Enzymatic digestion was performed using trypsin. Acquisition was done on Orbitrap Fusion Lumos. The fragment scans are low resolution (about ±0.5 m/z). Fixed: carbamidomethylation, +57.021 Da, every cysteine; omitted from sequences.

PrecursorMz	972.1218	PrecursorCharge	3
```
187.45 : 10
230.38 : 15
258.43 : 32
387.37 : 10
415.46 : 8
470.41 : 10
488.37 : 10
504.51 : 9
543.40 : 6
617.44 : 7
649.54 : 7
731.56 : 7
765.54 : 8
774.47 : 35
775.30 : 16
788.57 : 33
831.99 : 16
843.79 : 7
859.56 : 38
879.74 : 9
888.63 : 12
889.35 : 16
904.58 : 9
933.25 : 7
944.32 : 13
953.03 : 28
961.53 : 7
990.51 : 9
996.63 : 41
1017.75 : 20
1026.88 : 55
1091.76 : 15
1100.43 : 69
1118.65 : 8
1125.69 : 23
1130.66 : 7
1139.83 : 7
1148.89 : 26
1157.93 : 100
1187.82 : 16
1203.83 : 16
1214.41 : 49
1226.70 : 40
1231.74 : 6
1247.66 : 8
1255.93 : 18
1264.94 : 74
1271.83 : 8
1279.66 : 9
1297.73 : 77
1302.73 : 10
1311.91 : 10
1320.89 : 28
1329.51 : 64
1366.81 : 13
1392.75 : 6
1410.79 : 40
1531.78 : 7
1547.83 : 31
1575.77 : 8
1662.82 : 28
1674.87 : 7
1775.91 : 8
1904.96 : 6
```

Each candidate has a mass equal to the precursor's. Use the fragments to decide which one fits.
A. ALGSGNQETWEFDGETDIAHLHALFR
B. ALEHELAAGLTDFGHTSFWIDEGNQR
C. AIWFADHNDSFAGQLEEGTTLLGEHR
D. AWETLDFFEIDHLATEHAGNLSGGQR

Choice D, AWETLDFFEIDHLATEHAGNLSGGQR.

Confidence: strong
Identified fragments: 1157.93 = y21²⁺; 1297.73 = y13; 1264.94 = y23²⁺; 1100.43 = y20²⁺; 1329.51 = y24²⁺; 1026.88 = y19²⁺; 1214.41 = y22²⁺; 996.63 = y10; 1226.70 = y12; 1410.79 = y14; 859.56 = y9; 774.47 = y15²⁺; 788.57 = y8; 1547.83 = y15; 953.03 = y18²⁺; 1662.82 = y16; 1125.69 = y11; 1017.75 = y19-H2O²⁺; 1255.93 = y23-H2O²⁺; 831.99 = y16²⁺; 230.38 = a2; 888.63 = y17²⁺; 488.37 = b4; 387.37 = b3; 879.74 = y17-H2O²⁺; 504.51 = y5; 1775.91 = y17; 765.54 = y15-H2O²⁺; 843.79 = y23³⁺; 617.44 = y6; 731.56 = y7; 649.54 = y13²⁺; 1392.75 = y14-H2O; 1904.96 = y18